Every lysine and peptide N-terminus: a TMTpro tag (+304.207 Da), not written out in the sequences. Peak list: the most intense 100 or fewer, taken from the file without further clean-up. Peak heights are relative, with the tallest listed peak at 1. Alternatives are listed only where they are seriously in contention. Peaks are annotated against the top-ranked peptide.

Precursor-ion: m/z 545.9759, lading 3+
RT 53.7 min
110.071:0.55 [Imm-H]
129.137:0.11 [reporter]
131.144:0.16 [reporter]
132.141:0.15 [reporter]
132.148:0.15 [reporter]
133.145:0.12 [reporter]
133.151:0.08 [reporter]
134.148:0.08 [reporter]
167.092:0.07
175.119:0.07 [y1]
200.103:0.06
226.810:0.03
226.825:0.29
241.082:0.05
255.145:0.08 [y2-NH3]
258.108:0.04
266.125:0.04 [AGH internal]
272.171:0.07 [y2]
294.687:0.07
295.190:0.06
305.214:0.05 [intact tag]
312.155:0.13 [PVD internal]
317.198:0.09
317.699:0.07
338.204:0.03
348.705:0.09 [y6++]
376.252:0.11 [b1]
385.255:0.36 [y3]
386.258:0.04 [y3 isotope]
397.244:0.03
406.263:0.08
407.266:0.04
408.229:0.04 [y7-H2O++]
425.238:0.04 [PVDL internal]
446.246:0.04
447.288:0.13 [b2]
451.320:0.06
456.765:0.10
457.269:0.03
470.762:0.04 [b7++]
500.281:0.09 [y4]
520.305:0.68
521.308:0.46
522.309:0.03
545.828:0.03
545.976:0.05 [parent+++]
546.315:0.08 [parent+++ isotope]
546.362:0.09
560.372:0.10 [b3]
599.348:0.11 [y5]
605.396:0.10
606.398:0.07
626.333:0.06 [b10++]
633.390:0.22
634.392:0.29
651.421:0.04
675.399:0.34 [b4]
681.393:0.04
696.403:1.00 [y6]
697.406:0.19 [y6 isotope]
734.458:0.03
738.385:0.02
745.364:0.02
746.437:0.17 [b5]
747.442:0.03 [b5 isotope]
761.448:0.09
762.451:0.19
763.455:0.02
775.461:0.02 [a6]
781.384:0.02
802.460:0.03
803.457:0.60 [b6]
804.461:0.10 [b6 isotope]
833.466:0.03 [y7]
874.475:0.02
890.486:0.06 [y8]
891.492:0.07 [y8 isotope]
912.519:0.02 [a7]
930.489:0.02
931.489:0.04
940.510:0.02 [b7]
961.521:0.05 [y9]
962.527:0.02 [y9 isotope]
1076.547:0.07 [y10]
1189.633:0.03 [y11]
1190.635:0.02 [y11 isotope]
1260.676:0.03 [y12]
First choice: AALDAGHPVDLPR
Assignment confidence: 0.99
Molecular formula: C66[13C]7H119N19[15N]2O21
Calculated monoisotopic mass: 1634.9065 Da
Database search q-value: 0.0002
Neutral mass: 1634.906 Da
Residues whose order the peaks leave open: none

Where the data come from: Digestion protease: trypsin. Instrument used: Orbitrap Fusion Lumos.